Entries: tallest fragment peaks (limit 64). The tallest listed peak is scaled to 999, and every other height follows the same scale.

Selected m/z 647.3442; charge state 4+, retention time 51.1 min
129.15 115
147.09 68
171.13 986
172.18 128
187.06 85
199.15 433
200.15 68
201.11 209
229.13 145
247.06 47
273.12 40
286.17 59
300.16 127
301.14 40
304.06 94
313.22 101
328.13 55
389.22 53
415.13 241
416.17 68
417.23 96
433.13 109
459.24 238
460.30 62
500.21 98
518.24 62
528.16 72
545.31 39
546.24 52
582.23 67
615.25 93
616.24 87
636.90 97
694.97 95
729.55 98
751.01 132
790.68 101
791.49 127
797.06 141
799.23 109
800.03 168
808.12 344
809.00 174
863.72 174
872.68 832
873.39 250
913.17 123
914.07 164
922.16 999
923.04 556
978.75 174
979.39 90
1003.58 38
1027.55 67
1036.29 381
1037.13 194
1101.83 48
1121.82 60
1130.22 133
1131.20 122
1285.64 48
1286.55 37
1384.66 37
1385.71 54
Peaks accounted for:
147.09	y1 +K
459.24	y4 +PSK
1003.58	y10
636.90	y12++ +RL
751.01	y14++ +LD
808.12	y15++ +N
872.68	y16++ +E
582.23	y16+++
922.16	y17++ +V
615.25	y17+++
978.75	y18++ +I
1036.29	y19++ +D
1101.83	y20++ +M
1130.22	y21++ +G
797.06	y22+++ +E
199.15	b2 +VV
328.13	b3 +E
129.15	y1-H2O
913.17	y17-H2O++
171.13	a2
300.16	a3
460.30	y4 iso1
Likeliest peptide: VVEGMDIVENLDRLGSQSGKPSKK (99%)
Mods: none | Molecular formula: C109H188N32O38S | Monoisotopic mass: 2585.3483 Da | Intensity explained: 55% | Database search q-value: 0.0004 | Precursor neutral mass: 2585.348 Da | Residues the ladder does not order: L11-D12, R13-L14, G15-K20, P21-K23

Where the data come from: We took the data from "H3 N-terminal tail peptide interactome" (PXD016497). The material is from Xenopus laevis. Sample details: material: egg extract; extract: biotinylated H3.3 N-terminal tail peptide pull-down, streptavidin beads. Proteins were digested with trypsin. The measurements used Orbitrap Fusion as the mass spectrometer and HCD for fragmentation. MS2 resolution: low (0.5 m/z tolerance).